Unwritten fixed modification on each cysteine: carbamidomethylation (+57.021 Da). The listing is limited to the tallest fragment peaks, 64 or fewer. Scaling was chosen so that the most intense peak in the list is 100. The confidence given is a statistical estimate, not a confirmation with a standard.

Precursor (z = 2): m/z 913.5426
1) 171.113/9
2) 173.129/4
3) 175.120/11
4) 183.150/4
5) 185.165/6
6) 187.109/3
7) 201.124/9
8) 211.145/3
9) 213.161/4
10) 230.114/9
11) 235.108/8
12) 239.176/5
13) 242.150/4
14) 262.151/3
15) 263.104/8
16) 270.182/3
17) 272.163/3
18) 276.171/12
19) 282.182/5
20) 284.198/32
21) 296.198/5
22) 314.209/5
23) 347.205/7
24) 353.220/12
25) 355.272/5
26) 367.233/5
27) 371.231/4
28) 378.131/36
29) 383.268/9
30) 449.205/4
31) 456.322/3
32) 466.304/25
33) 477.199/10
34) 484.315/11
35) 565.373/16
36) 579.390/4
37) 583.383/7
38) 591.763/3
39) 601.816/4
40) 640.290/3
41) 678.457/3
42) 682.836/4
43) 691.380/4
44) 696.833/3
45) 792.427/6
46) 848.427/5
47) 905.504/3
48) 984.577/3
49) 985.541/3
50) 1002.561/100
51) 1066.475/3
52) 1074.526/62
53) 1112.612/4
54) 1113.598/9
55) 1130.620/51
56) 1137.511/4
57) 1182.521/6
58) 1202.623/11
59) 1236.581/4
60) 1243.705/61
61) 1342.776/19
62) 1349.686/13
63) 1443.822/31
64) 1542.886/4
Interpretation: GLLVTVIQPITSQTISR, 0.99
Elemental formula: C81H144N22O25
Monoisotopic mass: 1825.0673 Da
Intensity explained: 65%
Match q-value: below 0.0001
Measured neutral mass: 1825.071 Da
Order not fixed by the main ion series: G1-L2, S12-I15
Peak labels:
- 171.113: b2
- 173.129: int(VT-CO)
- 175.120: y1
- 183.150: int(PI-CO)
- 185.165: int(LV-CO)
- 201.124: int(VT)
- 211.145: int(PI)
- 213.161: int(LV)
- 230.114: int(QT)
- 242.150: int(IQ)
- 262.151: y2
- 284.198: b3
- 296.198: int(LVT-H2O)
- 314.209: int(LVT)
- 355.272: a4
- 383.268: b4
- 456.322: a5
- 466.304: b5-H2O
- 484.315: b5
- 565.373: b6-H2O
- 583.383: b6
- 678.457: b7-H2O
- 691.380: y6
- 792.427: y7
- 905.504: y8
- 985.541: y9-NH3
- 1002.561: y9
- 1112.612: y10-H2O
- 1113.598: y10-NH3
- 1130.620: y10
- 1243.705: y11
- 1342.776: y12
- 1443.822: y13
- 1542.886: y14

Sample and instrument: Sample species: Bombyx mori. Experimental condition: material: whole animal; time: pupa, day 3 post-pupation; stage: pupa. The digestion used trypsin. Mass spectrometer: Orbitrap Exploris 480. Fragmentation method: HCD.